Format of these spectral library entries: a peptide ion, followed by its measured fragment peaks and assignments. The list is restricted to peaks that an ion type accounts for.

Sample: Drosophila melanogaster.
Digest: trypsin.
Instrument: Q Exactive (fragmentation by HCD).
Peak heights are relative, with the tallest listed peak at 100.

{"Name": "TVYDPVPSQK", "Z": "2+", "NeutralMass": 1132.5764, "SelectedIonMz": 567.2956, "mz": [101.071, 129.102, 130.087, 136.076, 147.113, 167.081, 169.134, 173.128, 185.092, 197.128, 201.123, 216.098, 235.144, 251.104, 257.160, 258.145, 263.140, 275.172, 279.098, 295.140, 312.155, 313.151, 362.203, 376.150, 378.164, 441.246, 459.256, 558.325, 655.380, 770.409, 933.463], "int": [18, 10, 2, 64, 4, 2, 12, 100, 2, 4, 17, 2, 21, 4, 3, 7, 6, 7, 6, 10, 2, 8, 9, 4, 2, 9, 69, 2, 15, 2, 2], "annotation": ["immonium Q", "y1-H2O", "y1-NH3", "immonium Y", "y1", "internal PS-H2O", "internal PV-CO", "a2", "internal PS", "internal PV", "b2", "internal SQ", "internal VY-CO", "internal YD-CO", "y2-H2O", "y2-NH3", "internal VY", "y2", "internal YD", "internal PSQ-H2O", "internal DPV", "internal PSQ", "y3", "internal YDP", "internal VYD", "y4-H2O", "y4", "y5", "y6", "y7", "y8"]}
Conf.: almost certain, 99%

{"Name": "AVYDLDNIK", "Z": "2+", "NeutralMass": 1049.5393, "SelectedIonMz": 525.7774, "mz": [129.103, 130.087, 136.076, 143.118, 147.113, 171.113, 200.139, 201.123, 228.135, 229.118, 230.077, 251.102, 260.199, 279.097, 343.160, 344.145, 374.239, 458.189, 472.242, 489.271, 507.208, 602.351, 717.379], "int": [17, 9, 81, 100, 14, 15, 6, 8, 5, 8, 7, 7, 6, 15, 20, 9, 13, 8, 6, 10, 6, 11, 11], "annotation": ["y1-H2O", "y1-NH3", "immonium Y", "a2", "y1", "b2", "internal NI-CO", "internal DL-CO", "internal NI", "internal DL", "internal DN", "internal YD-CO", "y2", "internal YD", "internal LDN", "internal DLD", "y3", "internal DLDN", "y4-NH3", "y4", "internal YDLD", "y5", "y6"]}
Conf.: almost certain, 99%